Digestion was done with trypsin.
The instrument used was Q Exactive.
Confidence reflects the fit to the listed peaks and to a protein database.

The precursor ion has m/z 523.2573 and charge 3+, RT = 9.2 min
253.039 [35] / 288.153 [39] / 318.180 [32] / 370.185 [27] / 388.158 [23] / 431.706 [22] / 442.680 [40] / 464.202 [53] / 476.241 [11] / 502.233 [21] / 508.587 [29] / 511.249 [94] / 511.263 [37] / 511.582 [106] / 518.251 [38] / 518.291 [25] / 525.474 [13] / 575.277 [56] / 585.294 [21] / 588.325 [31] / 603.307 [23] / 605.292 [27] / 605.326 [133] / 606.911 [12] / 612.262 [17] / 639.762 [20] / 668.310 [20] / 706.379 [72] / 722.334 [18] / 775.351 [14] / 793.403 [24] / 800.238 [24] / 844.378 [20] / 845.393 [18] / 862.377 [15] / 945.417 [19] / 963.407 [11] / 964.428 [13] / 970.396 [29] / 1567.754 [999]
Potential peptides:
1. LGHHGTGDSTSVTGGGK 90%
Modifications: none
Mass error: +7.3 ppm
Intensity explained: 64%
Bonds covered: 7 of 16
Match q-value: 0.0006
Protein's organism: Chlamydomonas reinhardtii
Peak labels: y4 318.180, y6 518.291, y7 605.326, y8 706.379, y9 793.403, b6 603.307, b8 775.351, b9 862.377, b12 2+ 575.277, b6-H2O 585.294, b9-H2O 844.378, b10-H2O 945.417, p 1567.754